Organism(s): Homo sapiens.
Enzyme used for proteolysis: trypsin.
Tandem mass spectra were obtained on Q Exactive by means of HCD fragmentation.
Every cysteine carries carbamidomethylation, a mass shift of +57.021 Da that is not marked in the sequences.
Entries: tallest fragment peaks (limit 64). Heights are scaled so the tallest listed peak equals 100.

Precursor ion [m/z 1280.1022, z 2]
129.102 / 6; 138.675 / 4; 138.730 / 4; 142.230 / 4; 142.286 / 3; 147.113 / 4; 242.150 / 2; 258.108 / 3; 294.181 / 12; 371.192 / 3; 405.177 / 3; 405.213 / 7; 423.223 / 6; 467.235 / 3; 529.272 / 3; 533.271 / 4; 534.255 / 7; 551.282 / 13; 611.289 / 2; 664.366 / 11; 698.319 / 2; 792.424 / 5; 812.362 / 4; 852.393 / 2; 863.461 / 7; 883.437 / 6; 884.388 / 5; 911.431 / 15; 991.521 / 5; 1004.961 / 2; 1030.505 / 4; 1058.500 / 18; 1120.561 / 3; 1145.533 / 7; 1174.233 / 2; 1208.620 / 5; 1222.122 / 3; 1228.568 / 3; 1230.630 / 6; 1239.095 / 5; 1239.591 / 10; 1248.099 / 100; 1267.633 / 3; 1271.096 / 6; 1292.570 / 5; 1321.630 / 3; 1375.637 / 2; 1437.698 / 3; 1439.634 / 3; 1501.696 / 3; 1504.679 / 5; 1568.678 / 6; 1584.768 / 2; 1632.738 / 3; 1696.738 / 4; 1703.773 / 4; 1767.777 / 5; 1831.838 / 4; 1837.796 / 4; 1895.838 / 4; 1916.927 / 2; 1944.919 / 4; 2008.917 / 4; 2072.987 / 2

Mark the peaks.
147.11,y1
294.18,y2
423.22,y3
551.28,y4
664.37,y5
792.42,y6
863.46,y7
991.52,y8
1120.56,y9
1267.63,y10
1501.70,y12
467.24,b4
611.29,b6
698.32,b7
812.36,b8
911.43,b9
1058.50,b10
1145.53,b11
1292.57,b12
1439.63,b13
1568.68,b14
1696.74,b15
1767.78,b16
884.39,b16 2+
1895.84,b17
2008.92,b18
1004.96,b18 2+
129.10,y1-H2O
405.21,y3-H2O
533.27,y4-H2O
534.26,y4-NH3
1437.70,y12-CH4SO
1584.77,y13-CH4SO
1228.57,b12-CH4SO
1375.64,b13-CH4SO
1504.68,b14-CH4SO
1632.74,b15-CH4SO
1703.77,b16-CH4SO
1831.84,b17-CH4SO
1944.92,b18-CH4SO
2072.99,b19-CH4SO
883.44,a9
1030.51,a10
1248.10,p-CH4SO 2+
1271.10,p-H2O 2+
242.15,QI internal
258.11,EQ internal
371.19,IQE internal
405.18,FEQ internal

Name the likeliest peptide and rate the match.
(pyro)-QAQRGSSNVFSM(ox)FEQAQIQEFK
Confidence in the match: 0.99

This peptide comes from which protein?
Myosin regulatory light chain 2, atrial isoform (MYL7, Q01449), residues 17 to 38.

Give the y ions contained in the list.
y1, y2, y3, y4, y5, y6, y7, y8, y9, y10 and y12.

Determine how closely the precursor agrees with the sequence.
The calculated value is m/z 1280.1003, and the resulting error is +1.5 ppm.